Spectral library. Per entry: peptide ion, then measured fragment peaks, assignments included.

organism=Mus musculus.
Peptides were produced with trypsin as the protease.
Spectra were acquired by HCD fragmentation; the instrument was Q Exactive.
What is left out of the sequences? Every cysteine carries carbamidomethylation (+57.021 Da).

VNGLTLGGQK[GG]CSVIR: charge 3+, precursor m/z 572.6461
127.087, 4; 129.102, 3; 143.118, 14 "int GL-CO"; 169.097, 19
171.113, 11 "int GL"; 172.072, 19 "int NG"; 175.119, 36 "y1"; 186.124, 11 "a2"
187.144, 30 "int LT-CO"; 197.092, 15 "b2-NH3"; 214.119, 34 "b2"; 215.139, 16 "int LT"
240.135, 8; 253.131, 4 "b3-H2O"; 254.150, 14 "int GLT-H2O"; 257.161, 3
271.140, 30 "b3"; 271.169, 3; 272.161, 23 "int GLT"; 285.157, 16 "int NGL"
288.203, 21 "y2"; 338.217, 3; 339.203, 45; 339.240, 3
351.166, 14; 367.235, 3; 368.192, 10; 369.177, 9
386.203, 10 "int NGLT"; 387.273, 11 "y3"; 410.229, 4; 438.742, 13 "y6(2+)"
464.250, 3; 465.745, 7; 474.306, 26 "y4"; 485.249, 9 "int GGQK[GG]"
493.764, 3 "y7-H2O(2+)"; 494.257, 12 "y7-NH3(2+)"; 502.771, 18 "y7(2+)"; 522.767, 3 "y8-NH3(2+)"
531.282, 17 "y8(2+)"; 551.280, 7 "y9-NH3(2+)"; 559.309, 3; 559.791, 50 "y9(2+)"
609.837, 10; 616.332, 41 "y10(2+)"; 634.334, 65 "y5"; 657.849, 3 "y11-H2O(2+)"
666.856, 36 "y11(2+)"; 694.888, 8; 723.396, 7 "y12(2+)"; 731.872, 4
742.902, 7 "y13-H2O(2+)"; 751.910, 17 "y13(2+)"; 800.419, 3 "y14-NH3(2+)"; 808.936, 9 "y14(2+)"
876.475, 34 "y6"; 1004.527, 11 "y7"; 1061.556, 35 "y8"; 1101.547, 3 "y9-NH3"
1118.574, 100 "y9"; 1231.655, 24 "y10"; 1332.720, 17 "y11"; 1333.698, 6
Posterior probability: 0.99